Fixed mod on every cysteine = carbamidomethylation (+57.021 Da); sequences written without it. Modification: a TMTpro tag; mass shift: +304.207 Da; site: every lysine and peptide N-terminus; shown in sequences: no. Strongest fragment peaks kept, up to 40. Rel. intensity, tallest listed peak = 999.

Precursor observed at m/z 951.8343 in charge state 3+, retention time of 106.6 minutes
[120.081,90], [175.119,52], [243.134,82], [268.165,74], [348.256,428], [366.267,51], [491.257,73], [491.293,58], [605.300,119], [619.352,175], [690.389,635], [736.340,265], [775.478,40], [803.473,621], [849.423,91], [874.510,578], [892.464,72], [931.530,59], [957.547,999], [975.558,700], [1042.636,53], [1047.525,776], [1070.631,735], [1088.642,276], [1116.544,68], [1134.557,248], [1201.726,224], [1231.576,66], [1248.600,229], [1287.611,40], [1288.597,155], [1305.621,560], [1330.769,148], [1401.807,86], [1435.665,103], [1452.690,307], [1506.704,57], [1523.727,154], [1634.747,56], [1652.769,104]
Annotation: y(1) = 175.119 | y(5) = 491.257 | y(6) = 605.300 | y(7) = 736.340 | y(8) = 849.423 | y(10) = 1047.525 | y(11) = 1134.557 | y(12) = 1248.600 | y(13) = 1305.621 | y(14) = 1452.690 | y(15) = 1523.727 | y(16) = 1652.769 | b(1) = 491.293 | b(2) = 619.352 | b(3) = 690.389 | b(4) = 803.473 | b(5) = 874.510 | b(6) = 975.558 | b(7) = 1088.642 | b(8) = 1201.726 | b(9) = 1330.769 | b(10) = 1401.807 | y(11)-H2O = 1116.544 | y(12)-NH3 = 1231.576 | y(13)-H2O = 1287.611 | y(13)-NH3 = 1288.597 | y(14)-NH3 = 1435.665 | y(15)-NH3 = 1506.704 | y(16)-H2O = 1634.747 | b(6)-H2O = 957.547 | b(7)-H2O = 1070.631 | a(4) = 775.478 | int. LE = 243.134 | imm(F) = 120.081
Peptide matches: {"WQALATLLEAFGNSPTIMNGSATR": 0.99}
Mods: only the fixed ones
Calculated mass: 2852.4816 Da
Precursor mass error: -0.2 ppm
Cleavages seen: 19 of 23
Source protein: Unconventional myosin-XVIIIa (Myo18a, D3ZFD0)
Measured neutral mass: 2852.481 Da
Order not shown by the fragments: P15-T16, G20-T23

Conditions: Material from Rattus norvegicus was analysed. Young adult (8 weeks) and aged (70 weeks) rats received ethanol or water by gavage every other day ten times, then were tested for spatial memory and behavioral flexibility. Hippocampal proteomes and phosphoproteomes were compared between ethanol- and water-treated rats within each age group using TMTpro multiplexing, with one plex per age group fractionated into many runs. Sample details: material: hippocampus; time: aged (70 weeks old at start); tmt mix: ethanol gavage and water gavage rats; fraction: 12. The protease used was trypsin. MS used: Q Exactive HF.